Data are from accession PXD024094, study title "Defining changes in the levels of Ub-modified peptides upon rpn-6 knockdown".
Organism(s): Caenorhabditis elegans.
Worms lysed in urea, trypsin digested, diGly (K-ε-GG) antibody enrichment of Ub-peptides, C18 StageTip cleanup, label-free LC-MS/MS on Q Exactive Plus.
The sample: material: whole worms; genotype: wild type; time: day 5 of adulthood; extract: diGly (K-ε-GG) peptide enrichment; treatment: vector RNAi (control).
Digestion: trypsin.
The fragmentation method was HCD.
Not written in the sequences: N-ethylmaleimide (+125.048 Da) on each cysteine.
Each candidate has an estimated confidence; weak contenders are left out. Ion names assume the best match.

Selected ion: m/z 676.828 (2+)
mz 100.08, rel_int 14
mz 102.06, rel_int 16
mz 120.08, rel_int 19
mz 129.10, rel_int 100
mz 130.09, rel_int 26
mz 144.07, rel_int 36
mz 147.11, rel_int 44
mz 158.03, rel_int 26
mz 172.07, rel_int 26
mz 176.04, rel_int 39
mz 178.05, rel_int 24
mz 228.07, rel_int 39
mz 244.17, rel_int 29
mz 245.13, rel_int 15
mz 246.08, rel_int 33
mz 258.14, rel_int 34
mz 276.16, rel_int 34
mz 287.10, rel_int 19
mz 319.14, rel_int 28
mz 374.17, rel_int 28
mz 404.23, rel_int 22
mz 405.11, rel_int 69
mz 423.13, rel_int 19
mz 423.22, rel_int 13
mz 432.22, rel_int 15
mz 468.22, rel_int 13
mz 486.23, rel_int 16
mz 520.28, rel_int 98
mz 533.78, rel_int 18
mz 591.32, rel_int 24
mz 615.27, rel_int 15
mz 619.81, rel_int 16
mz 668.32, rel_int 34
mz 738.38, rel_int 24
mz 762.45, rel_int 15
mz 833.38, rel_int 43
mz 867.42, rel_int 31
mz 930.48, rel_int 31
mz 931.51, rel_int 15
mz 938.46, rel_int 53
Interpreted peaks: 147.11 = y1 +K | 276.16 = y2 +E | 423.22 = y3 +F | 520.28 = y4 +P | 591.32 = y5 +A | 738.38 = y6 +F | 867.42 = y7 +E | 938.46 = y8 +A | 533.78 = y9²⁺ +K | 619.81 = y11²⁺ +GD | 172.07 = b2 +NG | 287.10 = b3 +D | 486.23 = b5 +KA | 615.27 = b6 +E | 833.38 = b8 +FA | 129.10 = y1-H2O | 130.09 = y1-NH3 | 258.14 = y2-H2O | 468.22 = b5-H2O | 668.32 = p-NH3²⁺ | 245.13 = int(PF) | 374.17 = int(PFE) | 102.06 = Imm-E | 120.08 = Imm-F
Matches:
1. NGDKAEFAPFEK (confidence 99%)
Modified residues: none
Formula: C61H89N15O20
Calculated mass: 1351.6408 Da
Share of listed intensity explained: 63%
Bond coverage: 11 of 11
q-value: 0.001
Neutral mass: 1351.641 Da
Residues whose order the peaks leave open: none